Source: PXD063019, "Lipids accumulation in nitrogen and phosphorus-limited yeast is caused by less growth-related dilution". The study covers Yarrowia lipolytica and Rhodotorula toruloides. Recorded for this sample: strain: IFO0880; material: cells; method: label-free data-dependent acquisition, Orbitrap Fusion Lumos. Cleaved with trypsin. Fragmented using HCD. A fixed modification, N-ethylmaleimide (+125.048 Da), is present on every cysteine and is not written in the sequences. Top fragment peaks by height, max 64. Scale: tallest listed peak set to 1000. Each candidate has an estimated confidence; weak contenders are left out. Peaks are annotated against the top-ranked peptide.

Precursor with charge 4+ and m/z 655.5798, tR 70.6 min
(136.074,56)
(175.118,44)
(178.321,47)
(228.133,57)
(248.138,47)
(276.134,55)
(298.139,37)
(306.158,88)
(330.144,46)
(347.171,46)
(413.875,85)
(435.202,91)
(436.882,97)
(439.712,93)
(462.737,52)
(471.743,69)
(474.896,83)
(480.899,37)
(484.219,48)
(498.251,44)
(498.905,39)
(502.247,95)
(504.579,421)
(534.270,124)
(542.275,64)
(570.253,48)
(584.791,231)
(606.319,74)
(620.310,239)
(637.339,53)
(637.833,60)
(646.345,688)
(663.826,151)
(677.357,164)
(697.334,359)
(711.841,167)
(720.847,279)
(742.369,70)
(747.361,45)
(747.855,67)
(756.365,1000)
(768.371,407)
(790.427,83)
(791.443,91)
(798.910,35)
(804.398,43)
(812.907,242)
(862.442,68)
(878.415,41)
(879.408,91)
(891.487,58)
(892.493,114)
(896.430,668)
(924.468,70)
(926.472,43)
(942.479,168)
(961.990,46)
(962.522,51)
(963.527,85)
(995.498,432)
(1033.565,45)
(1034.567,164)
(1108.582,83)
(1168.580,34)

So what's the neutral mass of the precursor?
2618.290 Da, the result of (m/z minus 1.00728) times 4.

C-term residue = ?
Arginine, i.e. R.

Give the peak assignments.
136.074,immonium Y
175.118,y1
228.133,int(VQ)
298.139,int(PEA)
306.158,y2
413.875,b11^3
435.202,y3
439.712,y7-H2O^2
462.737,b8-H2O^2
471.743,b8^2
480.899,b13^3
498.251,y8^2
502.247,b4
504.579,b14^3
534.270,y4
542.275,b15^3
570.253,int(PEASNA)
584.791,b10^2
620.310,b11^2
663.826,b12^2
697.334,y5
711.841,b13-H2O^2
720.847,b13^2
747.361,b14-H2O^2
747.855,b14-NH3^2
756.365,b14^2
768.371,y6
804.398,b15-NH3^2
812.907,b15^2
862.442,b16^2
878.415,y7-H2O
879.408,y7-NH3
896.430,y7
924.468,b8-H2O
926.472,b17^2
942.479,b8
961.990,b18^2
995.498,y8
1108.582,y9
1168.580,b10

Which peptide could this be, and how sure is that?
1. NHIHPELTPEASNALVQAYVEMR: 99%
Apparently also in the isolation window: QFAATIASSVSAR/2 at m/z 654.85, with b2 276.134, b3 347.171, y6 606.319, y7 677.357, y9 891.487, y10 962.522, y11 1033.565